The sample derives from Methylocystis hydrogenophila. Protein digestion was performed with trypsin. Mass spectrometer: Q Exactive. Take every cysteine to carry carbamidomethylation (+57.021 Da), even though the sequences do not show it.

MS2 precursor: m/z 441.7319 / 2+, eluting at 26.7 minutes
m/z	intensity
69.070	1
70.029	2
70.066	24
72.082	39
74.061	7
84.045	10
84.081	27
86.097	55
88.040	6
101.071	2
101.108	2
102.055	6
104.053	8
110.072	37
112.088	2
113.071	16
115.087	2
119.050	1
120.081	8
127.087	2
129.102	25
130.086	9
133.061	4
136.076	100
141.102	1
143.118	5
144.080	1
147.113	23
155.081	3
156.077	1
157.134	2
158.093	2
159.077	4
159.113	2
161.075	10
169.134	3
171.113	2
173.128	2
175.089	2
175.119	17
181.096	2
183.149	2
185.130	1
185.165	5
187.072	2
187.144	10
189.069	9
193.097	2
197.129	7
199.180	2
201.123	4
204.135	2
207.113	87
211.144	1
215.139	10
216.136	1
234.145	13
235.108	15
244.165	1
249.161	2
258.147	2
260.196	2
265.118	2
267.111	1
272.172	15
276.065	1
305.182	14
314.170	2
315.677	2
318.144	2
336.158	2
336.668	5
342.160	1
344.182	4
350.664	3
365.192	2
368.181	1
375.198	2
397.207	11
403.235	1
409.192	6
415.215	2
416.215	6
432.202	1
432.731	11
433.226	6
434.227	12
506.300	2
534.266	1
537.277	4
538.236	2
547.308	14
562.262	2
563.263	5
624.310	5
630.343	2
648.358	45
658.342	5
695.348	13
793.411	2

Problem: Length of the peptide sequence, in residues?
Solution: 8 residues.

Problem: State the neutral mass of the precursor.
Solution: Applying (m/z − 1.00728) × 2 yields 881.449 Da.

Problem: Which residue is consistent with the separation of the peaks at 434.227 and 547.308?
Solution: Gap: 113.081 | Match: leucine or isoleucine (L/I) | Residue mass: 113.084

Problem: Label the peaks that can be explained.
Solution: 74.06 immonium T, 84.05 immonium E-18, 84.08 immonium K-17, 86.10 immonium L/I, 101.11 immonium K, 102.06 immonium E, 129.10 y1-18, 130.09 y1-17, 136.08 immonium Y, 147.11 y1, 159.08 internal-AS, 187.14 internal-TL-28, 197.13 internal-TL-18, 207.11 a2, 215.14 internal-TL, 216.14 y2-18, 234.15 y2, 235.11 b2, 265.12 internal-YT, 305.18 y3, 314.17 internal-LEA, 315.68 y6-18^2, 318.14 b3-18, 336.16 b3, 344.18 internal-TLE, 397.21 y7-18^2, 416.22 y4-18, 432.73 parent-18^2, 434.23 y4, 547.31 y5, 630.34 y6-18, 648.36 y6, 793.41 y7-18

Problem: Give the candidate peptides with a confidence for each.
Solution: {"AYTLEASK": "almost certain"}

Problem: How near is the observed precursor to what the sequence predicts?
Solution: The expected m/z is 441.7320, making the error -0.2 ppm.

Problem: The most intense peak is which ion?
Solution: Ion immonium Y is the peak at m/z 136.076: the immonium ion of tyrosine.

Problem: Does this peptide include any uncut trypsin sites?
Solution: No site was missed.

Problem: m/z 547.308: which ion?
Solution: Identity of m/z 547.308: y5 - the last 5 residues (LEASK), charge 1+.